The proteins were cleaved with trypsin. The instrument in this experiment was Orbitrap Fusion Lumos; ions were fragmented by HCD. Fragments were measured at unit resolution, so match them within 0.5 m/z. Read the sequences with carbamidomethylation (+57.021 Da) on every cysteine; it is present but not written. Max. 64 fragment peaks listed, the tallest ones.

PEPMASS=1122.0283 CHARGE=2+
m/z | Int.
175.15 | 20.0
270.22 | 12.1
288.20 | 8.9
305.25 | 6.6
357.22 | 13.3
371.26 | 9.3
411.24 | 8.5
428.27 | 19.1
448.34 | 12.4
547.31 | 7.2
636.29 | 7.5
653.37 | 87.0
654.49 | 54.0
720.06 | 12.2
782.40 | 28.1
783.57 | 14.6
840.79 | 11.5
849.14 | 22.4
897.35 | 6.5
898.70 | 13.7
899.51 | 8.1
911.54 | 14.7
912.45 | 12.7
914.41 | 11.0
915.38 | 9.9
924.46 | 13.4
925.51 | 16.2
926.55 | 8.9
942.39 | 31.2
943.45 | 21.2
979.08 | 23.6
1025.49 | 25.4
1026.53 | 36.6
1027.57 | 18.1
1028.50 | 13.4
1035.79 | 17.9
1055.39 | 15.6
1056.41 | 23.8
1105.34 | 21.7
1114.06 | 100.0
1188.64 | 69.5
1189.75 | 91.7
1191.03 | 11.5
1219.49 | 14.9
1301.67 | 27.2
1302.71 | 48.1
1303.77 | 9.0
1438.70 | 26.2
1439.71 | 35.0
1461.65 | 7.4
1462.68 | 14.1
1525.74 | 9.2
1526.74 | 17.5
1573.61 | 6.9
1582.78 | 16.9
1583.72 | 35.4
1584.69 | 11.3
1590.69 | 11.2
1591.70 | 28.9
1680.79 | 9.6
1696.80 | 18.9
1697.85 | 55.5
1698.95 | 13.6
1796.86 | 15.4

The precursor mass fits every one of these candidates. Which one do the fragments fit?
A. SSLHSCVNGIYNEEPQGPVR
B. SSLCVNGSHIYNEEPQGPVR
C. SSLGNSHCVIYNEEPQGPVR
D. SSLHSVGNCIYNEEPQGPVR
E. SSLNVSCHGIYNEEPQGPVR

Candidate B: SSLCVNGSHIYNEEPQGPVR. Number of matched b and y ions: 14 for A, 23 for B, 16 for C, 14 for D and 14 for E.

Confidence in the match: 99%
Peak annotations: y1 or b2 = 175.15, b3-H2O = 270.22, b3 = 288.20, y3 = 371.26, y4-NH3 = 411.24, y4 = 428.27, b5 = 547.31, y6-NH3 = 636.29, y6 = 653.37, y12²⁺ = 720.06, y7 = 782.40, y7 iso1 = 783.57, y15²⁺ = 849.14, y16²⁺ = 898.70, y8 = 911.54, a9 = 914.41, b9-H2O = 924.46, b9-NH3 = 925.51, b9-NH3 iso1 = 926.55, b9 = 942.39, b9 iso1 = 943.45, y9 = 1025.49, b10 = 1055.39, y10 = 1188.64, y11 = 1301.67, y12 = 1438.70, b13 = 1461.65, y13 = 1525.74, b14-NH3 = 1573.61, y14 = 1582.78, b14 = 1590.69, y15 = 1696.80